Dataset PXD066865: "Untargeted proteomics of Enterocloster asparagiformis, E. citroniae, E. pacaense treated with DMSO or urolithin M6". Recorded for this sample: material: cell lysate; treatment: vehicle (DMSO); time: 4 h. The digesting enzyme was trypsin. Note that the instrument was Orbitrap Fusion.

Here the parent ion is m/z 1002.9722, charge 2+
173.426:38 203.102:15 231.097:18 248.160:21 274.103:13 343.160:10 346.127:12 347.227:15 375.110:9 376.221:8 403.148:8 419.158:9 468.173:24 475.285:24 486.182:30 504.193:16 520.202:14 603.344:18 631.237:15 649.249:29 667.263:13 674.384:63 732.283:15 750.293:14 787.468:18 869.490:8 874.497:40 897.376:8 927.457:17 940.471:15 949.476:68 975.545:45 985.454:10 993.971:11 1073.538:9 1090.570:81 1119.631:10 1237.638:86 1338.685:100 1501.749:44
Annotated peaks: 248.160 y2 +TK, 347.227 y3 +V, 475.285 y4 +Q, 603.344 y5 +Q, 674.384 y6 +A, 787.468 y7 +I, 874.497 y8 +S, 975.545 y9 +T, 1090.570 y10 +D, 1237.638 y11 +F, 1338.685 y12 +T, 1501.749 y13 +Y, 231.097 b2 +TE, 346.127 b3 +D, 403.148 b4 +G, 504.193 b5 +T, 1073.538 y10-NH3, 486.182 b5-H2O, 649.249 b6-H2O, 750.293 b7-H2O, 203.102 a2, 993.971 parent-H2O++, 274.103 int. DGT
First choice: TEDGTYTFDTSIAQQVTK 99%
Chemical formula: C86H133N21O34
Bond coverage: 15 of 17
Source protein: DUF2611 domain-containing protein (CLOSTASPAR_06428, C0DAX3)
Protein's organism: [Clostridium] asparagiforme
Precursor neutral mass: 2003.930 Da
Order taken from the database: T1-E2, T17-K18